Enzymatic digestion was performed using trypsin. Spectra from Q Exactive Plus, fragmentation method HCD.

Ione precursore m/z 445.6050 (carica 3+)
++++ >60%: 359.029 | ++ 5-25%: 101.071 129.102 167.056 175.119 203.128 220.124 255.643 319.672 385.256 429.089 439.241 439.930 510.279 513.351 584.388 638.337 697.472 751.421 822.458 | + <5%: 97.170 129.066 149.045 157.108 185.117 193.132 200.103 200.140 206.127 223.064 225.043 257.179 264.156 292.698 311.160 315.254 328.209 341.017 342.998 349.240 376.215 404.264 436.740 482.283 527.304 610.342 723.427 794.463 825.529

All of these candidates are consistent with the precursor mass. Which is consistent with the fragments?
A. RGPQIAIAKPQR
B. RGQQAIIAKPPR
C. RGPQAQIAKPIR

The answer is C, RGPQAQIAKPIR.

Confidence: 0.99
Assignments:
101.07,imm Q
157.11,y1-H2O
175.12,y1
193.13,y3++
200.10,int QA
200.14,int AK
220.12,b4++
255.64,b5++
257.18,y4++
292.70,y5++
311.16,b6-NH3++
319.67,b6++
349.24,y6++
376.22,b7++
385.26,y3
439.24,b4
439.93,precursor-NH3+++
482.28,a5
510.28,b5
513.35,y4
584.39,y5
610.34,a6
638.34,b6
697.47,y6
723.43,a7
751.42,b7
794.46,a8
822.46,b8
825.53,y7